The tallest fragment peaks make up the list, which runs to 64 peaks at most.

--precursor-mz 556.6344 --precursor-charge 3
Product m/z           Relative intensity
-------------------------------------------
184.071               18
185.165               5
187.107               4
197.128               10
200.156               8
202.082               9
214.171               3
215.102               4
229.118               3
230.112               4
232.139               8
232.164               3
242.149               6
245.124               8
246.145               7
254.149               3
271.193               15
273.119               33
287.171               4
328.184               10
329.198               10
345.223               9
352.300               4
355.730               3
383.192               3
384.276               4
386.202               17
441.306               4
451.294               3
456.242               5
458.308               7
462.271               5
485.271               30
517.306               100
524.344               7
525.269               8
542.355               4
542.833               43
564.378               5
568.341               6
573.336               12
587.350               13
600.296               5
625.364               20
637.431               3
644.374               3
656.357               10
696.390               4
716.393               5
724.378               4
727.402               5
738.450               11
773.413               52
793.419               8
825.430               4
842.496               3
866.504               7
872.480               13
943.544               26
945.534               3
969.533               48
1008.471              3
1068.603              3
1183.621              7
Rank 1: (carb)-TGAIVDVPVGEELLGR (prob. 0.99)
Mods: carbamylation on the N-terminus | Chemical formula: C72H122N20O25 | Monoisotopic mass: 1666.8890 Da | Precursor mass error: -4.6 ppm | Explained intensity: 43% | Bonds covered: 13 of 15 | Organism: Homo sapiens | Order not shown by the fragments: T1-G2, G15-R16
Assignments: 773.413 = y7, 969.533 = y9, 273.119 = b3, 485.271 = b5, 184.071 = b2-H2O, 386.202 = b4, 872.480 = y8, 587.350 = y5, 328.184 = internal-IVD, 345.223 = y3, 202.082 = b2, 245.124 = a3, 232.139 = y2, 458.308 = y4, 1183.621 = y11, 242.149 = internal-GAI, 600.296 = b6, 716.393 = y6, 254.149 = internal-PVG, 1068.603 = y10, 383.192 = internal-PVGE

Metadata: Sampled organism(s): Homo sapiens. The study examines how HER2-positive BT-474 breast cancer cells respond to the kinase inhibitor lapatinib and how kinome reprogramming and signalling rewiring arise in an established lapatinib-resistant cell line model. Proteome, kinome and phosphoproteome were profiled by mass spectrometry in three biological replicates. Experimental condition: strain: BT-474; material: cultured breast cancer cells; extract: full proteome, hydrophilic strong anion exchange fractionation; fraction: 12. Digestion was done with trypsin. MS/MS fragmentation: HCD.